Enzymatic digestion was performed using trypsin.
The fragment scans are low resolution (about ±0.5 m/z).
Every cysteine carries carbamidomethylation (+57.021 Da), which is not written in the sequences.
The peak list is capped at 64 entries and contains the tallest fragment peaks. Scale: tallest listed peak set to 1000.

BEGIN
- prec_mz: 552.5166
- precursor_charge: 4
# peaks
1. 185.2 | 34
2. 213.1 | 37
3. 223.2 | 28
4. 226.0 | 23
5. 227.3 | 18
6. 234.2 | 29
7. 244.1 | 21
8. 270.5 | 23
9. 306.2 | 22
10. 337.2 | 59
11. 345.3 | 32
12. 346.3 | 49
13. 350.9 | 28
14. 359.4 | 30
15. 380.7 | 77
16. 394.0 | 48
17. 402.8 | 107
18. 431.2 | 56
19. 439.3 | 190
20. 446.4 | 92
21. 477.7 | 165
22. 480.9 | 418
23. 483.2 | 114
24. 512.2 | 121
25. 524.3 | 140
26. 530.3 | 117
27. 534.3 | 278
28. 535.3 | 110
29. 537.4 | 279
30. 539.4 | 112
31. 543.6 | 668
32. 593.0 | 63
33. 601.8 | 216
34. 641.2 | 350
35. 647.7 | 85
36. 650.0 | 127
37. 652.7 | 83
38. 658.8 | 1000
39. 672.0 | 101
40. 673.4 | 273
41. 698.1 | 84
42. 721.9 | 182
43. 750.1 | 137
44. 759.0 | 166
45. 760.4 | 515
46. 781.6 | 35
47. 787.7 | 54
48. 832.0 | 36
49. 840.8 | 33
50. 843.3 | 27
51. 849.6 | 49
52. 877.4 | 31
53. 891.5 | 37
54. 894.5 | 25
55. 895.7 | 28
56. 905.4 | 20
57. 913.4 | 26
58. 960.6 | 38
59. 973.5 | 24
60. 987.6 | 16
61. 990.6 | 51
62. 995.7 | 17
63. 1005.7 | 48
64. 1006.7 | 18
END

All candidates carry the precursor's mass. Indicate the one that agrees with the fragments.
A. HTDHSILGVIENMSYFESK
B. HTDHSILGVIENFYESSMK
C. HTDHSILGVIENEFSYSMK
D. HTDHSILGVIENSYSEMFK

A = HTDHSILGVIENMSYFESK. Matched b and y fragment ions: 22 for A, 14 for B, 15 for C and 16 for D.

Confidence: 99%
Ions assigned: 234.2: y2; 345.3: y3-H2O; 380.7: y6 2+; 402.8: b7 2+; 431.2: b8 2+; 446.4: y7 2+; 480.9: b9 2+; 483.2: b13 3+; 537.4: b10 2+; 601.8: b11 2+; 650.0: b12-H2O 2+; 658.8: b12 2+ or b17 3+; 673.4: y5; 750.1: y13-H2O 2+; 759.0: y13 2+ or b14-H2O 2+; 760.4: y6; 843.3: b8-H2O; 849.6: b15 2+; 891.5: y7; 960.6: b9